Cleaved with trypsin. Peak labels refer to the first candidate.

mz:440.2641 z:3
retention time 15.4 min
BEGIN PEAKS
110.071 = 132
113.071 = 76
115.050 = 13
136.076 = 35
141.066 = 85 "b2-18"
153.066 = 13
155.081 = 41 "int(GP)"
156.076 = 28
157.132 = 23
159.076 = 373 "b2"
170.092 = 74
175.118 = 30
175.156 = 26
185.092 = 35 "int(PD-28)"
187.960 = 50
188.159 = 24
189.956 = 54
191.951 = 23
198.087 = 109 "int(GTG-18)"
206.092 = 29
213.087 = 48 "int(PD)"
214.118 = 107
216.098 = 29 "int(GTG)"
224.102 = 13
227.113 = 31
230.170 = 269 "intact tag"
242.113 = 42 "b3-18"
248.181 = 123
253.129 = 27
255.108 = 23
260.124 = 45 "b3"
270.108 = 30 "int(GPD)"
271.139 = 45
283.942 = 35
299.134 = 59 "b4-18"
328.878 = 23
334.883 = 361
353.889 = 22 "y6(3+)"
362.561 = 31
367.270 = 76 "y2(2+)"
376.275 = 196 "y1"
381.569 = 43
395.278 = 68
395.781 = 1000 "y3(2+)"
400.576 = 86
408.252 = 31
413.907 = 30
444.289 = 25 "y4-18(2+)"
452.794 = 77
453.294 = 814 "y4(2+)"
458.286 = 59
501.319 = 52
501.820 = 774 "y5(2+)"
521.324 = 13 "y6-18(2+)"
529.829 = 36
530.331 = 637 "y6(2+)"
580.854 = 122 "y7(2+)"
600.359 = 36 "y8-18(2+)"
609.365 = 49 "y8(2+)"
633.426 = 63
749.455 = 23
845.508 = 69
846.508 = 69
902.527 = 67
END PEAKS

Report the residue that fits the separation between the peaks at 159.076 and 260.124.
The difference is 101.048, which corresponds to threonine (T), residue mass 101.048.

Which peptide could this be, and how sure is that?
1. TGTGPDGK(+229.16)K(+229.16) (99%)